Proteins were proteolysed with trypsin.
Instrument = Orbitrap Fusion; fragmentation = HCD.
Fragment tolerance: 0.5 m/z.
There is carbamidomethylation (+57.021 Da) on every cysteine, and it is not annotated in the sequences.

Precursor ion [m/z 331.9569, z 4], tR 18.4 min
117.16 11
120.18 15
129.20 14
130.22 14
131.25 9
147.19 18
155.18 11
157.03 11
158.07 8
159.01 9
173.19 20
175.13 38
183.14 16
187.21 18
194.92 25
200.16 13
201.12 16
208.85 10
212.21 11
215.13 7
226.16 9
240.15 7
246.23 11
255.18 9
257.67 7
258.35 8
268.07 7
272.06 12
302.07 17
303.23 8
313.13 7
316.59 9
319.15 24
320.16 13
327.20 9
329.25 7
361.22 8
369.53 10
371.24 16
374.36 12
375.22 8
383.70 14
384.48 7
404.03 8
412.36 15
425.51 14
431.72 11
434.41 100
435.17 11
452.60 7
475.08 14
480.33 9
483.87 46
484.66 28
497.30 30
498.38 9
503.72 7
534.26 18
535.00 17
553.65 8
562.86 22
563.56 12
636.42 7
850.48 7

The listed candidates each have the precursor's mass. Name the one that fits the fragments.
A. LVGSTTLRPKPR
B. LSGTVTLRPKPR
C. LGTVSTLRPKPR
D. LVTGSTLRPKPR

The answer is LSGTVTLRPKPR, option B.

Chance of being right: 99%
Peak assignments: 434.41 (y_7^2); 483.87 (y_8^2); 175.13 (y_1); 497.30 (y_4); 562.86 (y_10^2); 173.19 (a_2); 534.26 (y_9^2); 201.12 (b_2); 183.14 (b_2-H2O); 383.70 (y_6^2); 272.06 (y_2); 498.38 (y_4 iso1); 255.18 (y_2-NH3); 480.33 (y_4-NH3); 258.35 (b_3); 850.48 (y_7-NH3); 240.15 (b_3-H2O); 636.42 (y_5-NH3)